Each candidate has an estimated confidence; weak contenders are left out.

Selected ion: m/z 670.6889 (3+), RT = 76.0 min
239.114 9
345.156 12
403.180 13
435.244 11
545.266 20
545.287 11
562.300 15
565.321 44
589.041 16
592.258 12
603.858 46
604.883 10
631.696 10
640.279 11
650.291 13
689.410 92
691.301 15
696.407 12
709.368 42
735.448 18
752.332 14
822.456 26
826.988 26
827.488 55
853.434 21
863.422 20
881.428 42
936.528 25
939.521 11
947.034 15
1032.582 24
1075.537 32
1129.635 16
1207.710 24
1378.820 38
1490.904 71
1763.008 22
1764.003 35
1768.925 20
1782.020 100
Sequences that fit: {"LQC(cam)LAHGTPPLLFQWTK": "90%"}
Formula: C94H144N24O23S; Theoretical neutral mass: 2009.0557 Da; Intensity explained: 31%; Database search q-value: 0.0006; Neutral mass: 2009.045 Da
Peak identities:
565.321: y9(2+)
881.428: b8
709.368: y5
1075.537: b10
822.456: y6
1032.582: y8
853.434: a8
545.266: y4-NH3
1768.925: y15
863.422: b8-H2O
1129.635: y9
562.300: y4
696.407: internal PPLLFQ

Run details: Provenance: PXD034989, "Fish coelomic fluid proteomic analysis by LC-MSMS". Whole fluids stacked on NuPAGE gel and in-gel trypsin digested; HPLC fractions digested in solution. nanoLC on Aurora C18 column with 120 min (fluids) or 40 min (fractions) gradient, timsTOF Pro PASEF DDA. The protease used was trypsin. What were the spectra measured on? timsTOF Pro.